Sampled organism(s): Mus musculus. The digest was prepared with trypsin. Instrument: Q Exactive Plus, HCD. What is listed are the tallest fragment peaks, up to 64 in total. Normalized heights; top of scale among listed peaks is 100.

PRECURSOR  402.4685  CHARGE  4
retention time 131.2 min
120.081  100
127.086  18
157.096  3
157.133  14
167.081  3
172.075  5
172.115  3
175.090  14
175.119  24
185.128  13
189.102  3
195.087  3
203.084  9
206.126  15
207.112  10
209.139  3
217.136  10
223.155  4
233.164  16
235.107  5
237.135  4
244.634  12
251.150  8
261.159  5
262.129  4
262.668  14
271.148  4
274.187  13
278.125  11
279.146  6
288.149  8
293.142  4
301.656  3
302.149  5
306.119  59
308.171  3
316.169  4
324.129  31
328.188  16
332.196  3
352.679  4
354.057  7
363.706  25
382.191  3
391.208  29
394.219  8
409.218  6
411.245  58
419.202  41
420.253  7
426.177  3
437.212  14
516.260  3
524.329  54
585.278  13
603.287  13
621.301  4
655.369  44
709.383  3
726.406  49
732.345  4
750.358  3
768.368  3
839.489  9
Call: EGHLPSFLAMIHVR
Estimated probability: 99%
PTMs: none
Elemental formula: C73H115N21O18S
Theoretical neutral mass: 1605.8450 Da
Bond coverage: 10 of 13
Taxon: Mus musculus
Fragment assignments: imm. F = 120.081, internal LA-CO = 157.133, internal AM-CO = 175.090, y1+ = 175.119, internal LA = 185.128, internal GH = 195.087, internal AM = 203.084, y3++ = 206.126, internal SF-CO = 207.112, internal HV-CO = 209.139, internal HL-CO = 223.155, internal FL-CO = 233.164, internal SF = 235.107, internal HV = 237.135, internal HL = 251.150, internal FL = 261.159, y4++ = 262.668, y2+ = 274.187, b6-H2O++ = 302.149, b3-H2O+ = 306.119, internal GHL = 308.171, internal LAM = 316.169, b3+ = 324.129, y5++ = 328.188, internal FLA = 332.196, y6++ = 363.706, internal MIH = 382.191, y3-NH3+ = 394.219, a4+ = 409.218, y3+ = 411.245, b4-H2O+ = 419.202, y7++ = 420.253, b4+ = 437.212, b5-H2O+ = 516.260, y4+ = 524.329, b6-H2O+ = 603.287, b6+ = 621.301, y5+ = 655.369, y6-NH3+ = 709.383, y6+ = 726.406, b7-H2O+ = 750.358, b7+ = 768.368, y7+ = 839.489